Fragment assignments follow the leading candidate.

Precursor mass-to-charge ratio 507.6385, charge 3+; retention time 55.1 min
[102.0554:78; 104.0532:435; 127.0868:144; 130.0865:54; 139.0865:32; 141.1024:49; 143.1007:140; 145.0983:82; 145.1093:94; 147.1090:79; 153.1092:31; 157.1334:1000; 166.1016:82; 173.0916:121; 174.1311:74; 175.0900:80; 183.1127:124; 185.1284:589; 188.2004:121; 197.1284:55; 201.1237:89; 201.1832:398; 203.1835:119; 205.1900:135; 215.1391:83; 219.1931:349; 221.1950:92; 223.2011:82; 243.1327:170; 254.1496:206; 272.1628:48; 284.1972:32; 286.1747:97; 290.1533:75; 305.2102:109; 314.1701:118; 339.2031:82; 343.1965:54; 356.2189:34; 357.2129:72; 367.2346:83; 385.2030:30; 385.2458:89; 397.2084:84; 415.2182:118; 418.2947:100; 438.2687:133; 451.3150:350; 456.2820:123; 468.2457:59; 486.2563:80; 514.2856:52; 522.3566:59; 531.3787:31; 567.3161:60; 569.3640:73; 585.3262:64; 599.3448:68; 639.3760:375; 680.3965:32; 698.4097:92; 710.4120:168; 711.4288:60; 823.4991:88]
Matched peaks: 451.3150 [y1 +K(+304.21)]; 639.3760 [y3 +MG]; 710.4120 [y4 +A]; 823.4991 [y5 +L]; 185.1284 [b2 +AI]; 284.1972 [b3 +V]; 385.2458 [b4 +T]; 456.2820 [b5 +A]; 569.3640 [b6 +I]; 698.4097 [b7 +E]; 367.2346 [b4-H2O]; 438.2687 [b5-H2O]; 680.3965 [b7-H2O]; 157.1334 [a2]; 145.0983 [internal TA-CO]; 173.0916 [internal TA]; 183.1127 [internal VT-H2O]; 201.1237 [internal VT]; 215.1391 [internal IE-CO]; 243.1327 [internal IE]; 286.1747 [internal TAI]; 314.1701 [internal AIE]; 356.2189 [internal IEL]; 415.2182 [internal TAIE]; 102.0554 [Imm-E]; 104.0532 [Imm-M]; 305.2102 [cleaved tag]
Possible peptides:
1) AIVTAIELAMGK(+304.21) 99%
Elemental formula: C61[13C]7H121N16[15N]O19S
Monoisotopic mass: 1519.8951 Da
Error: -0.9 ppm
Share of listed intensity explained: 58%
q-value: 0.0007

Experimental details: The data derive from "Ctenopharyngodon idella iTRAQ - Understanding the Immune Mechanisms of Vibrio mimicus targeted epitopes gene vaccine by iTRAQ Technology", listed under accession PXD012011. Taxon: Ctenopharyngodon idella. Proteolytic enzyme: trypsin. Tandem mass spectra were obtained on Q Exactive.